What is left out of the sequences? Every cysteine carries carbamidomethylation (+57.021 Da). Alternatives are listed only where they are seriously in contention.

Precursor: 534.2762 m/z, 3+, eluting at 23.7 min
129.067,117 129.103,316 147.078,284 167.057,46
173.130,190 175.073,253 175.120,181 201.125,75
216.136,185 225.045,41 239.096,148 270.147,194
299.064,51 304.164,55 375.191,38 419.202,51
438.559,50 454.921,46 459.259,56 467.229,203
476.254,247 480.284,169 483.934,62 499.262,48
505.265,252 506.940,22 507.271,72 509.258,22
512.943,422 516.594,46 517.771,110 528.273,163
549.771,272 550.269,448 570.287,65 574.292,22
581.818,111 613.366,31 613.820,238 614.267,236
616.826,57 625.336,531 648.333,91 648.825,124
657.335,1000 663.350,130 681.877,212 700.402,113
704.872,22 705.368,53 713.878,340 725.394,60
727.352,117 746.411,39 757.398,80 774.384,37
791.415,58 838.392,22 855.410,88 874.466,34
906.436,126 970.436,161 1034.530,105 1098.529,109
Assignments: 175.120 = y1+ | 304.164 = y2+ | 467.229 = y3+ | 614.267 = y4+ | 727.352 = y5+ | 855.410 = y6+ | 970.436 = y7+ | 1098.529 = y8+ | 549.771 = y8++ | 613.820 = y9++ | 657.335 = y10++ | 438.559 = y10+++ | 713.878 = y11++ | 476.254 = y11+++ | 757.398 = y12++ | 505.265 = y12+++ | 175.073 = b2+ | 375.191 = b4+ | 746.411 = b7+ | 874.466 = b8+ | 550.269 = y4-CH4SO+ | 663.350 = y5-CH4SO+ | 791.415 = y6-CH4SO+ | 838.392 = y6-NH3+ | 419.202 = y6-H2O++ | 906.436 = y7-CH4SO+ | 1034.530 = y8-CH4SO+ | 517.771 = y8-CH4SO++ | 581.818 = y9-CH4SO++ | 625.336 = y10-CH4SO++ | 648.333 = y10-H2O++ | 648.825 = y10-NH3++ | 681.877 = y11-CH4SO++ | 704.872 = y11-H2O++ | 705.368 = y11-NH3++ | 725.394 = y12-CH4SO++ | 270.147 = b3-H2O+ | 613.366 = b6-H2O+ | 147.078 = a2+ | 512.943 = precursor-CH4SO+++ | 528.273 = precursor-H2O+++ | 173.130 = internal SI-CO | 201.125 = internal SI | 216.136 = internal SK | 459.259 = internal SKKD
Peptide call: SSISKKDQIM[+15.9949]YER (confidence 99%)
Mods: oxidation on M10
Elemental formula: C67H113N19O24S
Precursor error: +8.8 ppm
Precursor neutral mass: 1599.807 Da
Residues the ladder does not order: none

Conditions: This one is from Homo sapiens. The proteins had been digested by trypsin. These are HCD spectra.